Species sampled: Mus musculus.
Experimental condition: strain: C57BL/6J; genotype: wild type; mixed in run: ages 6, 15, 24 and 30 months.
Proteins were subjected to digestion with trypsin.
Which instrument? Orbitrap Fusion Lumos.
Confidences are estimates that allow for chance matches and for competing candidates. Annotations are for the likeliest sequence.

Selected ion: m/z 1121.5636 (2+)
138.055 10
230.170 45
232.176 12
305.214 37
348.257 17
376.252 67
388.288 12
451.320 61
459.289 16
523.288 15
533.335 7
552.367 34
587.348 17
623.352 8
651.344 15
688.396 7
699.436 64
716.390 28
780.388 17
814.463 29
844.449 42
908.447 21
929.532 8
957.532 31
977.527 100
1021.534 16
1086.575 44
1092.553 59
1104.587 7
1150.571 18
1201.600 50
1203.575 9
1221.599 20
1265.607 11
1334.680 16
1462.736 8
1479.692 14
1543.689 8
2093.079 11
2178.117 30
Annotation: 451.320 y_1+ +K[TMTpro], 552.367 y_2+ +T, 699.436 y_3+ +F, 814.463 y_4+ +D, 977.527 y_5+ +Y, 1092.553 y_6+ +N[Deamidated], 1221.599 y_7+ +E, 1334.680 y_8+ +L, 1462.736 y_9+ +Q, 376.252 b_1+ +[TMTpro]-A, 523.288 b_2+ +M[Oxidation], 651.344 b_3+ +Q, 780.388 b_4+ +E, 908.447 b_5+ +Q, 1021.534 b_6+ +L, 1150.571 b_7+ +E, 1265.607 b_8+ +N[Deamidated], 1543.689 b_10+ +YD, 1203.575 y_7-H2O+, 459.289 b_2-CH4SO+, 587.348 b_3-CH4SO+, 716.390 b_4-CH4SO+, 844.449 b_5-CH4SO+, 957.532 b_6-CH4SO+, 1086.575 b_7-CH4SO+, 1201.600 b_8-CH4SO+, 1479.692 b_10-CH4SO+, 348.257 a_1+, 623.352 a_3+, 305.214 intact tag
Best candidate: [TMTpro]-AM[Oxidation]QEQLEN[Deamidated]YDFTK[TMTpro] (99%)
Modifications: a TMTpro tag on the N-terminus, oxidation on M2, deamidation on N8 and a TMTpro tag on K13; Calculated monoisotopic mass: 2241.1120 Da; Explained intensity: 86%; Cleavages seen: 12 of 12; Protein's organism: Mus musculus; Measured neutral mass: 2241.113 Da; Residues the ladder does not order: none